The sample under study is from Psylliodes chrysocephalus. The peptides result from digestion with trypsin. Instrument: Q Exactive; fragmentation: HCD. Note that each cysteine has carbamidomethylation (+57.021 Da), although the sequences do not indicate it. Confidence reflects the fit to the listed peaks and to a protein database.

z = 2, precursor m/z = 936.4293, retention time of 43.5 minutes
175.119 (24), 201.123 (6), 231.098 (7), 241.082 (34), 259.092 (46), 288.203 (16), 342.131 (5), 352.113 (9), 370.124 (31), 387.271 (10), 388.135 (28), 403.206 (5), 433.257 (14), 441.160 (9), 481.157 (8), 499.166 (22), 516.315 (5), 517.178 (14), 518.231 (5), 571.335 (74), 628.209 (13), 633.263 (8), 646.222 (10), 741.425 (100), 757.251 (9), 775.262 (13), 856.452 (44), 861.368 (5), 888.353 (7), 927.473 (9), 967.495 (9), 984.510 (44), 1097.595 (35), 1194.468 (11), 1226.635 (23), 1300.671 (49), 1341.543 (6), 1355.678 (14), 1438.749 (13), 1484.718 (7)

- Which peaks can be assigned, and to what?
  y1 +R = 175.119; y2 +L = 288.203; y3 +V = 387.271; y4 +E = 516.315; y6 +PQ = 741.425; y7 +D = 856.452; y8 +Q = 984.510; y9 +L = 1097.595; y10 +E = 1226.635; y11 +E = 1355.678; y12 +E = 1484.718; b2 +EE = 259.092; b3 +E = 388.135; b4 +E = 517.178; b5 +E = 646.222; b6 +E = 775.262; b7 +L = 888.353; b2-H2O = 241.082; b3-H2O = 370.124; b4-H2O = 499.166; b5-H2O = 628.209; b6-H2O = 757.251; a2 = 231.098

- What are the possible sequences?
  EEEEEELQDPQEVLR
Chance of being right: 0.99